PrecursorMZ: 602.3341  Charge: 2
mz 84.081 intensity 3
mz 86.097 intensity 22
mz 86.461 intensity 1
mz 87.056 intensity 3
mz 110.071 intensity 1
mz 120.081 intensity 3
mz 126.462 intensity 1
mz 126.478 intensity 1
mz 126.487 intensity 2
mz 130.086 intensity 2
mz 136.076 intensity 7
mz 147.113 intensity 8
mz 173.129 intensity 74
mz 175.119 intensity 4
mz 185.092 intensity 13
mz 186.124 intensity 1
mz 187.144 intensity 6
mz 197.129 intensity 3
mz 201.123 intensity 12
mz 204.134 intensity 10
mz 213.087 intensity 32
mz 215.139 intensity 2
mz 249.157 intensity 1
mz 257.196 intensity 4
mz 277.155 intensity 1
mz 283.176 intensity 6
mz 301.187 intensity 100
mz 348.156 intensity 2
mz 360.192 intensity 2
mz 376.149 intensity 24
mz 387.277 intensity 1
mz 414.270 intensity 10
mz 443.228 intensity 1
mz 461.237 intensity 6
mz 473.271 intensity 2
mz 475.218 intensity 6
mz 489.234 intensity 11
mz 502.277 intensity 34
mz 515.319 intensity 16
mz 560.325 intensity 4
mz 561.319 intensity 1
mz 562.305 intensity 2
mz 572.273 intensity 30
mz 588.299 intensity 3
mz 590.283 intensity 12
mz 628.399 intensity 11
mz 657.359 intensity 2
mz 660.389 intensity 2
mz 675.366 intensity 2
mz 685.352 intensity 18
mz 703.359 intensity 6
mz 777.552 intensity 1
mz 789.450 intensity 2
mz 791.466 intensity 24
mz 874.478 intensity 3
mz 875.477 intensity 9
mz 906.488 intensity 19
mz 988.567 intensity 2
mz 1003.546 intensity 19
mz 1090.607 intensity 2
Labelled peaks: 147.113 [y1]; 204.134 [y2]; 301.187 [y3]; 414.270 [y4]; 515.319 [y5]; 628.399 [y6]; 791.466 [y7]; 906.488 [y8]; 1003.546 [y9]; 502.277 [y9++]; 201.123 [b2]; 130.086 [y1-NH3]; 186.124 [y2-H2O]; 283.176 [y3-H2O]; 249.157 [y5-H2O++]; 173.129 [a2]; 185.092 [int PD-CO]; 187.144 [int LT-CO]; 197.129 [int LT-H2O]; 213.087 [int PD]; 215.139 [int LT]; 277.155 [int YL]; 376.149 [int PDY]; 489.234 [int LPDY]; 590.283 [int PDYLT]; 84.081 [K-NH3 immonium]; 86.097 [L/I immonium]; 136.076 [Y immonium]
Peptide: SLPDYLTIPGK [confident, 99%]
Formula: C56H90N12O17
Neutral mass: 1202.654 Da
Cleavage: one end was not made by the enzyme
Stretches of unproven order: S1-L2

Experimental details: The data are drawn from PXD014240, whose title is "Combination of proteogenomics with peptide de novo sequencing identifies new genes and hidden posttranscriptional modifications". Organism: Sordaria macrospora. Recorded for this sample: strain: R19027 (wild type); genotype: wild type; genome: PRJNA391581; material: mycelium; time: 7 days; medium: BMM liquid medium; method: trypsin digestion, pH 8. The digesting enzyme was trypsin.